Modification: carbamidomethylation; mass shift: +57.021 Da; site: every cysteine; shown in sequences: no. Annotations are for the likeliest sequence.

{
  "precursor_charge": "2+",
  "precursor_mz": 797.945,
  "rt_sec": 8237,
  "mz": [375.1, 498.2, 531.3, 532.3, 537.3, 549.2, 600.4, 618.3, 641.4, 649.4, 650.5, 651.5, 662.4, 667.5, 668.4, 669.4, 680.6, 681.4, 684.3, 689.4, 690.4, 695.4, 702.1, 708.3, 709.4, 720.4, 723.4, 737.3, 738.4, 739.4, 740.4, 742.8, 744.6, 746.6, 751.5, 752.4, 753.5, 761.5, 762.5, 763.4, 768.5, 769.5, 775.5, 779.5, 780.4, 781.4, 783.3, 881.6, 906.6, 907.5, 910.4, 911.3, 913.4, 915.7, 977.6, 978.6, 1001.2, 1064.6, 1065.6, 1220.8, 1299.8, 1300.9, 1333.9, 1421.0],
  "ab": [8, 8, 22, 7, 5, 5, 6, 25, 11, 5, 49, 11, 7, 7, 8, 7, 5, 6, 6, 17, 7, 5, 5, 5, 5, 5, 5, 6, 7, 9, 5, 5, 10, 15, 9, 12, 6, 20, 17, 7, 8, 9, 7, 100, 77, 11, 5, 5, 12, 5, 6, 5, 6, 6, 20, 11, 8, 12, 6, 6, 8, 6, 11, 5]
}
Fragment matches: 531.3 y5 | 618.3 y6 +S | 689.4 y7 +A | 1299.8 y13 | 650.5 y13²⁺ | 906.6 b9 | 977.6 b10 +A | 1064.6 b11 +S | 1220.8 b13 +GV | 1333.9 b14 +L | 600.4 y6-H2O | 641.4 y13-H2O²⁺ | 739.4 y15-H2O²⁺ | 662.4 b7-H2O | 775.5 b8-H2O | 375.1 b4-H2O or y3 | 532.3 y5 13C | 690.4 y7 13C | 907.5 b9 13C | 978.6 b10 13C | 1065.6 b11 13C | 1300.9 y13 13C
Leading candidate: [Formyl]-APVPASELLASGVLSR, moderate, 75%

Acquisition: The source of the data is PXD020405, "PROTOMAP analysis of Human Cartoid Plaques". Material from Homo sapiens was analysed. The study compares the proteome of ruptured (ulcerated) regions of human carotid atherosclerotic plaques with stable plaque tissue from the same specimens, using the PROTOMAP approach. The sample: material: carotid atherosclerotic plaque tissue; clinical group: carotid atherosclerosis; method: SDS-PAGE in-gel tryptic digest, label-free LC-MS/MS; fraction: gel band 1. Enzyme: trypsin. The experiment used CID for fragmentation. Expect fragment mass errors of up to 0.5 m/z.